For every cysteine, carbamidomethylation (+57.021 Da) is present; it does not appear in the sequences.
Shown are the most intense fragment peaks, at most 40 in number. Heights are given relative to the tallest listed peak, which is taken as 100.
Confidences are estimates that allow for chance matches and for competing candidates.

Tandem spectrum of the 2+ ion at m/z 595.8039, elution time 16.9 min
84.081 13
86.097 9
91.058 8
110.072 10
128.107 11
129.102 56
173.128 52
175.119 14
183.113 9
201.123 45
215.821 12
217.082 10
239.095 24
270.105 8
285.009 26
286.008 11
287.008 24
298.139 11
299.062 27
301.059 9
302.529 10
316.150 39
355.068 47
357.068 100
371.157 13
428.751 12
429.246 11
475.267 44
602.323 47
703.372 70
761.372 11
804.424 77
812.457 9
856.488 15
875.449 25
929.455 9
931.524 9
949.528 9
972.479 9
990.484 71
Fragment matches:
173.13  a2
175.12  y1
183.11  b2-H2O
201.12  b2
217.08  internal-TD
298.14  b3-H2O
316.15  b3
602.32  y6
703.37  y7
804.42  y8
875.45  y9
972.48  y10-H2O
990.48  y10
Peptide matches:
- VTDATTGAEVAR | 0.99
Modifications: none
Monoisotopic mass: 1189.5939 Da
Matched intensity: 47%
Backbone bonds with an ion: 6 of 11
Source protein: Tellurium resistance protein (FRAAL5064, Q0RFN7)
Measured neutral mass: 1189.593 Da
Order taken from the database: V1-T2, G7-A11

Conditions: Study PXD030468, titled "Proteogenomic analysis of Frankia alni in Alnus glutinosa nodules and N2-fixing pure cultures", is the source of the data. Sampled organism(s): Frankia alni. Sample details: strain: ACN14a. Proteolytic enzyme: trypsin. Instrument of acquisition: Q Exactive HF.